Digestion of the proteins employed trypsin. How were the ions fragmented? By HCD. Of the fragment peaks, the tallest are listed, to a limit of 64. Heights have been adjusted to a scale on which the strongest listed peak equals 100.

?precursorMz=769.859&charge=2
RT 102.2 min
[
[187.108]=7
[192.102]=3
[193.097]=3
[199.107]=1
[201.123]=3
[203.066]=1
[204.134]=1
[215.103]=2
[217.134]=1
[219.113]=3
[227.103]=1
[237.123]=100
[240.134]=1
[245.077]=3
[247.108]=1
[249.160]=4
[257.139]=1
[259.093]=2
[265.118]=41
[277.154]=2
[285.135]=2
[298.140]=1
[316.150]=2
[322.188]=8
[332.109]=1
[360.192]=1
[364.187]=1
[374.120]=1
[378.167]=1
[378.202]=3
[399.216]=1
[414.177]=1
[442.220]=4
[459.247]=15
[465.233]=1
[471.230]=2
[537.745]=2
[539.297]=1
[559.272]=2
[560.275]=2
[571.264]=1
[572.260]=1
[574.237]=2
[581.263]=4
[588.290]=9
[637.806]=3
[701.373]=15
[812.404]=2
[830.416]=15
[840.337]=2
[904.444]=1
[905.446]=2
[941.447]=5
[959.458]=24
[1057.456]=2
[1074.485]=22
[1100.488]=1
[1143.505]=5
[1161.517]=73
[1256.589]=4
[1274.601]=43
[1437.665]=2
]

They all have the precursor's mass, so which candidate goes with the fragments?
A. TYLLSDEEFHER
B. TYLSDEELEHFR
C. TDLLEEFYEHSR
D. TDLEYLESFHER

The answer is TYLSDEELEHFR, option B.

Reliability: almost certain
Ion assignments:
  237.123 a2
  1161.517 y9
  1274.601 y10
  265.118 b2
  959.458 y7
  1074.485 y8
  830.416 y6
  701.373 y5
  459.247 y3
  588.290 y4
  322.188 y2
  1143.505 y9-H2O
  941.447 y7-H2O
  249.160 internal-YL-CO
  442.220 y3-NH3
  581.263 y9^2
  1256.589 y10-H2O
  378.202 b3
  201.123 internal-LS
  637.806 y10^2
  245.077 internal-DE
  1057.456 y8-NH3
  471.230 y7-H2O^2
  285.135 internal-HF
  1437.665 y11
  812.404 y6-H2O
  537.745 y8^2
  277.154 internal-YL
  259.093 internal-EE
  316.150 internal-LSD
  465.233 b4
  332.109 internal-SDE
  203.066 internal-SD
  572.260 y9-H2O^2
  414.177 internal-EHF
  257.139 internal-HF-CO
  360.192 b3-H2O
  247.108 b2-H2O
  298.140 internal-LSD-H2O
  364.187 internal-YLS
  571.264 y4-NH3
  374.120 internal-DEE